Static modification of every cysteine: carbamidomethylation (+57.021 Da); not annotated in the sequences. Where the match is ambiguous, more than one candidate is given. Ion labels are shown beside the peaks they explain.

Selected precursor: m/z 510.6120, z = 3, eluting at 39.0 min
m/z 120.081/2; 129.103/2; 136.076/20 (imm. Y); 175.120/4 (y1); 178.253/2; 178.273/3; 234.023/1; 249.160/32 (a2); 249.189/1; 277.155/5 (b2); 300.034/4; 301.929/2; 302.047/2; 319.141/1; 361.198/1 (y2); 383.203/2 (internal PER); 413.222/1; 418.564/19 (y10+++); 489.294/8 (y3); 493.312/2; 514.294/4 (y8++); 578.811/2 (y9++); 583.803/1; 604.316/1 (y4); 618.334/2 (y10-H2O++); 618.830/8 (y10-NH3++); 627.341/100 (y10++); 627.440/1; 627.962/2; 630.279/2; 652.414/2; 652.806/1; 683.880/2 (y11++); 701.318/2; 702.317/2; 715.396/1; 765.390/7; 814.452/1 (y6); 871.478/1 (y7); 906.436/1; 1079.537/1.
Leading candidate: YIPERGPLDKWR
P(correct): 99%
Lower-ranked matches: nothing close
Modified residues: none | Precursor error: -0.6 ppm | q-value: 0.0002 | Taxon: Mus musculus | Measured neutral mass: 1528.814 Da | Order taken from the database: P7-L8

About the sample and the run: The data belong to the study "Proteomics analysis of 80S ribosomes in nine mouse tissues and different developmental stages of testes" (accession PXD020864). Sample origin: Mus musculus. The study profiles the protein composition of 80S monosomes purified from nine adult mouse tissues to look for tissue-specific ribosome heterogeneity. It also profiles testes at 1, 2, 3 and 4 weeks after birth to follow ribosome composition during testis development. The sample: material: testis; time: adult; extract: 80S ribosome (monosome) proteins. The proteins were cleaved with trypsin. The instrument in this experiment was Orbitrap Fusion Lumos; ions were fragmented by HCD.